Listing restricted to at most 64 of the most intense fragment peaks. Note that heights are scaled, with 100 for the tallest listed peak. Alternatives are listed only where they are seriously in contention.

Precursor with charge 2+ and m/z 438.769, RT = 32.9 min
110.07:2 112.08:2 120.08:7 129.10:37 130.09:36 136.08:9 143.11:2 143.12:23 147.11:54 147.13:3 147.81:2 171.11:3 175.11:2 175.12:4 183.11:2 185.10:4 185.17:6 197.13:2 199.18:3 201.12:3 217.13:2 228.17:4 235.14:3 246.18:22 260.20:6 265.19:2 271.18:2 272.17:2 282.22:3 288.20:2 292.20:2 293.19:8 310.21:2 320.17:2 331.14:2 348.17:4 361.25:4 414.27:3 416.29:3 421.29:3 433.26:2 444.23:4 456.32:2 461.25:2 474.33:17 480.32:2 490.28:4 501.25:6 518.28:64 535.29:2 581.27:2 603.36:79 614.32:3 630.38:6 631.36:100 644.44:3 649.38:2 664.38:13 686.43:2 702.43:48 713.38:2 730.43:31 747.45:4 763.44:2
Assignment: [Formyl]-RYIGIVK - good, 85%
Chemical formula: C41H69N11O10 | Explained intensity: 79% | Cleavages seen: 6 of 6 | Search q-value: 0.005 | Neutral mass: 875.523 Da
Assignments:
110.07 2 ?
112.08 2 ?
120.08 7 ?
129.10 37 y_1-H2O+
130.09 36 y_1-NH3+
136.08 9 imm Y
143.11 2 ?
143.12 23 IG-CO internal
147.11 54 y_1+
147.13 3 ?
147.81 2 ?
171.11 3 IG internal
175.11 2 ?
175.12 4 ?
183.11 2 ?
185.10 4 b_1+
185.17 6 ?
197.13 2 ?
199.18 3 ?
201.12 3 ?
217.13 2 ?
228.17 4 y_2-H2O+
235.14 3 ?
246.18 22 y_2+
260.20 6 ?
265.19 2 y_5++
271.18 2 ?
272.17 2 ?
282.22 3 ?
288.20 2 ?
292.20 2 ?
293.19 8 ?
310.21 2 ?
320.17 2 a_2+
331.14 2 b_2-NH3+
348.17 4 b_2+
361.25 4 ?
414.27 3 ?
416.29 3 y_4+
421.29 3 ?
433.26 2 a_3+
444.23 4 b_3-NH3+
456.32 2 ?
461.25 2 b_3+
474.33 17 ?
480.32 2 ?
490.28 4 a_4+
501.25 6 b_4-NH3+
518.28 64 b_4+
535.29 2 ?
581.27 2 ?
603.36 79 a_5+
614.32 3 ?
630.38 6 ?
631.36 100 b_5+
644.44 3 ?
649.38 2 ?
664.38 13 ?
686.43 2 ?
702.43 48 a_6+
713.38 2 ?
730.43 31 b_6+
747.45 4 ?
763.44 2 ?

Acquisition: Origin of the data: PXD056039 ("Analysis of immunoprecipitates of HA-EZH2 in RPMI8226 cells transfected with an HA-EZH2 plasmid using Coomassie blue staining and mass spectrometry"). The biological material was derived from Homo sapiens. Recorded for this sample: strain: RPMI8226; material: myeloma cell line immunoprecipitate; genotype: transfected with HA-EZH2 plasmid; treatment: anti-HA immunoprecipitation (bait HA-EZH2); extract: anti-HA immunoprecipitate, SDS-PAGE gel band, trypsin digest. The sample was digested using trypsin. Measured on LTQ Orbitrap (HCD).